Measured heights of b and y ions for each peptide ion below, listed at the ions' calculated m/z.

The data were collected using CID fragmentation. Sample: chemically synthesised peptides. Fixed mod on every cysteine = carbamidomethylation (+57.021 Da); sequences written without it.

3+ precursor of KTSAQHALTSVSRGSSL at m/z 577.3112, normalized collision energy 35
219.134 ... 3 y2; 230.150 ... 1 b2
260.148 ... 1 y5++; 303.664 ... 1 y6++
306.166 ... 1 y3; 317.182 ... 1 b3
327.172 ... 21 b6++; 362.690 ... 38 b7++
363.187 ... 38 y4; 388.219 ... 2 b4
396.714 ... 6 y8++; 419.233 ... 49 b8++
447.238 ... 7 y9++; 469.756 ... 29 b9++
513.272 ... 15 b10++; 516.278 ... 4 b5
519.289 ... 8 y5; 539.299 ... 3 y11++
562.807 ... 17 b11++; 606.321 ... 46 y6
606.323 ... 46 b12++; 653.337 ... 12 b6
671.857 ... 2 y13++; 684.373 ... 14 b13++
705.389 ... 21 y7; 707.376 ... 4 y14++
712.884 ... 2 b14++; 724.374 ... 8 b7
750.892 ... 30 y15++; 756.400 ... 22 b15++
792.421 ... 71 y8; 799.916 ... 25 b16++
801.416 ... 100 y16++; 837.458 ... 5 b8
893.469 ... 59 y9; 938.505 ... 1 b9
1006.553 ... 22 y10; 1025.537 ... 1 b10
1077.590 ... 5 y11; 1124.606 ... 1 b11
1214.649 ... 1 y12

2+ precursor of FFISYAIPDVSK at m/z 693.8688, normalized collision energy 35
234.145 ... 2 y2; 295.144 ... 20 b2
333.213 ... 1 y3; 365.211 ... 1 y7++
408.228 ... 9 b3; 446.742 ... 1 y8++
448.240 ... 2 y4; 490.258 ... 1 y9++
495.260 ... 7 b4; 545.293 ... 100 y5
546.800 ... 21 y10++; 620.335 ... 1 y11++
658.324 ... 62 b5; 658.377 ... 62 y6
729.361 ... 86 b6; 729.414 ... 86 y7
842.445 ... 42 b7; 892.477 ... 26 y8
939.497 ... 1 b8; 979.509 ... 56 y9
1054.524 ... 1 b9; 1092.594 ... 32 y10
1153.593 ... 7 b10; 1239.662 ... 1 y11
1240.625 ... 2 b11

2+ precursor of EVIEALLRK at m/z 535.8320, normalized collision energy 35
229.118 ... 22 b2; 265.195 ... 1 y4++
300.713 ... 2 y5++; 303.214 ... 15 y2
342.202 ... 7 b3; 365.235 ... 9 y6++
416.298 ... 28 y3; 421.777 ... 100 y7++
462.779 ... 5 b8++; 471.245 ... 32 b4
471.311 ... 32 y8++; 529.382 ... 33 y4
542.282 ... 3 b5; 600.419 ... 76 y5
655.366 ... 7 b6; 729.462 ... 79 y6
768.450 ... 2 b7; 842.546 ... 52 y7
924.551 ... 26 b8; 941.614 ... 1 y8

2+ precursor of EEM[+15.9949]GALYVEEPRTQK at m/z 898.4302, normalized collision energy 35
259.092 ... 1 b2; 275.171 ... 1 y2
376.219 ... 2 y3; 406.128 ... 2 b3
444.233 ... 1 y7++; 463.149 ... 1 b4
493.767 ... 1 y8++; 532.320 ... 2 y4
534.186 ... 5 b5; 575.299 ... 2 y9++
629.373 ... 100 y5; 631.841 ... 7 y10++
647.271 ... 6 b6; 667.359 ... 2 y11++
695.870 ... 5 y12++; 758.416 ... 36 y6
761.348 ... 1 b13++; 769.388 ... 12 y13++
810.334 ... 10 b7; 825.377 ... 6 b14++
833.909 ... 15 y14++; 887.458 ... 30 y7
909.402 ... 5 b8; 986.527 ... 53 y8
1038.445 ... 8 b9; 1149.590 ... 62 y9
1167.487 ... 11 b10; 1262.674 ... 26 y10
1264.540 ... 5 b11; 1333.711 ... 3 y11
1390.733 ... 7 y12; 1420.641 ... 2 b12
1521.689 ... 1 b13; 1537.768 ... 1 y13
1649.748 ... 2 b14

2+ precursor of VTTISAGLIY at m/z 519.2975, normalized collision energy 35
182.081 ... 21 y1; 201.123 ... 23 b2
295.165 ... 4 y2; 302.171 ... 1 b3
408.249 ... 1 y3; 415.255 ... 13 b4
465.271 ... 4 y4; 502.287 ... 16 b5
536.308 ... 2 y5; 573.324 ... 1 b6
623.340 ... 1 y6; 630.346 ... 1 b7
736.424 ... 1 y7; 743.430 ... 3 b8
837.472 ... 100 y8; 856.514 ... 18 b9
938.519 ... 1 y9